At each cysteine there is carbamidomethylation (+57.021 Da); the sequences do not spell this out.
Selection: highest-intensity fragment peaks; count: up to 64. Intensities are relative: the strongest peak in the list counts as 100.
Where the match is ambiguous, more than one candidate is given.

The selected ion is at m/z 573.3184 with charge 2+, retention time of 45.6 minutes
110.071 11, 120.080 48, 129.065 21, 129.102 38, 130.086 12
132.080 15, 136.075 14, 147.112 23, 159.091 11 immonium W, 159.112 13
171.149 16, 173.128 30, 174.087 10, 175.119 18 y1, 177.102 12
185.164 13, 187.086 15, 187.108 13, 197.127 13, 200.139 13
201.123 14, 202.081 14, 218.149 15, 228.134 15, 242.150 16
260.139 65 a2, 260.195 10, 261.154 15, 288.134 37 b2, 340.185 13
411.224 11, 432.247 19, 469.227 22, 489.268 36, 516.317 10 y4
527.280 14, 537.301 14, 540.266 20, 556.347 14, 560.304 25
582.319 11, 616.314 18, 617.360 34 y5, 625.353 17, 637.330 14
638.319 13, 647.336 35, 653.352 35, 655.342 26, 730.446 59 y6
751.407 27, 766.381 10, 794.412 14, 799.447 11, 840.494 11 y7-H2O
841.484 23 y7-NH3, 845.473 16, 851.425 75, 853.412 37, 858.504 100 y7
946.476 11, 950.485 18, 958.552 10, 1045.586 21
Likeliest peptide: TWQLTELVR
Reliability: confident
Chemical formula: C52H84N14O15 | Theoretical neutral mass: 1144.6241 Da | Mass error: -1.6 ppm | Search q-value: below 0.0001 | Neutral mass: 1144.622 Da | Order not fixed by the main ion series: T1-W2, E6-V8

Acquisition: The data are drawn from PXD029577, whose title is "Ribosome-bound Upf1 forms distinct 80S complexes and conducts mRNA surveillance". organism=Saccharomyces cerevisiae. Sample details: method: Orbitrap Fusion Lumos, C-terminal FLAG tag dataset. Digestion of the proteins employed trypsin.